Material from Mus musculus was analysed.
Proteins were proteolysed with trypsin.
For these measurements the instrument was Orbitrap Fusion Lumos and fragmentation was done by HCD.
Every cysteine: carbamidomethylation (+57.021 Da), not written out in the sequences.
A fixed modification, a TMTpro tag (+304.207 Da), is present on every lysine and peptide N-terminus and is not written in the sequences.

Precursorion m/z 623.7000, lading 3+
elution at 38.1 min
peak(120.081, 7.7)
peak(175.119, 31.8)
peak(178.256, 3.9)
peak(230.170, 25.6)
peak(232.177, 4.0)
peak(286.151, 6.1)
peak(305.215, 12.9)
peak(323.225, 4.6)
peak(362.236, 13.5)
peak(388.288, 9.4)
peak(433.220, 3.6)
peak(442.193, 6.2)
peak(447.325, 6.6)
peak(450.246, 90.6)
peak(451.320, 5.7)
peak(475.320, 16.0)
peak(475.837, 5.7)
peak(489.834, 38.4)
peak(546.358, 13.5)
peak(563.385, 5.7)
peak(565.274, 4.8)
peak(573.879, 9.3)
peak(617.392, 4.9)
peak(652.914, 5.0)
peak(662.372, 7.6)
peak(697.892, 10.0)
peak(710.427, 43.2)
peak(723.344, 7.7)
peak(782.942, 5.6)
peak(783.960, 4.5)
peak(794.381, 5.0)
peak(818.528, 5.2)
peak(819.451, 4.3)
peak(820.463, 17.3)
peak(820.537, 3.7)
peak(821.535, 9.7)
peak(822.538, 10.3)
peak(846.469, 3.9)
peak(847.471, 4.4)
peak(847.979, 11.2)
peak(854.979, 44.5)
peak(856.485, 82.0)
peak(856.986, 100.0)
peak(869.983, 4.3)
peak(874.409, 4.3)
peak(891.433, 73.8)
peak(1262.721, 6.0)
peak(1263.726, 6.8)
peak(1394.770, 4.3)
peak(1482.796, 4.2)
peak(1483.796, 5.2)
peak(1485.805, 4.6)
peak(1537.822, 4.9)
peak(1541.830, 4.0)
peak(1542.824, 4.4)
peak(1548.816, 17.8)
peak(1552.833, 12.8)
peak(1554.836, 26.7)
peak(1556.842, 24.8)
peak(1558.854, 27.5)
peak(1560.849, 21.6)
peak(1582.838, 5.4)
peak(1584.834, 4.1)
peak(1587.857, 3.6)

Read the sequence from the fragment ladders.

Charge 3+ and m/z 623.7000 put the neutral mass of the precursor at 1868.078 Da.

Stepping through the y ions from the C-terminus, beginning from water plus a proton (19.018):
y1 175.119: +156.101 = R
y3 450.246: +275.127 = tentatively F + Q, order unknown
y4 565.274: +115.028 = D
y6 723.344: +158.070 = tentatively A + S, or G + T, order unknown
y7 794.381: +71.037 = A
y8 891.433: +97.052 = P
y10 1394.770: +503.337 = tentatively A + K(+304.21), order unknown
End of the y ladder to MH+: 474.32 = tentatively A + V, or G + L/I, after taking off the terminal +304.21, order unknown

With a proton (1.007) as the starting point, the b ladder from the N-terminus reads:
b1 362.236: +361.229 = G with the terminal +304.21
b2 475.320: +113.084 = L/I
b3 546.358: +71.038 = A

Across the two ladders, b 546.358 to the complement of y 891.433: 432.30 = K(+304.21)

Result: GLAKPA<gap 158.070>D<gap 275.127>R, incomplete where a mass is shown. Read L as L or I.

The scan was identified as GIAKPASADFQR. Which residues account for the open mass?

Gap 158.070 -> SA (158.069)
Gap 275.127 -> FQ (275.127)
Total: 1868.077 Da calculated, 1868.078 Da from the precursor.

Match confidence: 0.99
Fragment assignments: 120.08 (immonium F) | 175.12 (y1) | 286.15 (y2-NH3) | 305.22 (cleaved tag) | 362.24 (b1) | 433.22 (y3-NH3) | 442.19 (PASAD internal) | 447.33 (a2) | 450.25 (y3) | 475.32 (b2) | 489.83 (b4++) | 546.36 (b3) | 565.27 (y4) | 573.88 (b6++) | 617.39 (b7++) | 652.91 (b8++) | 662.37 (y9++) | 697.89 (y10++) | 710.43 (b9++) | 723.34 (y6) | 783.96 (b10++) | 794.38 (y7) | 874.41 (y8-NH3) | 891.43 (y8) | 1394.77 (y10)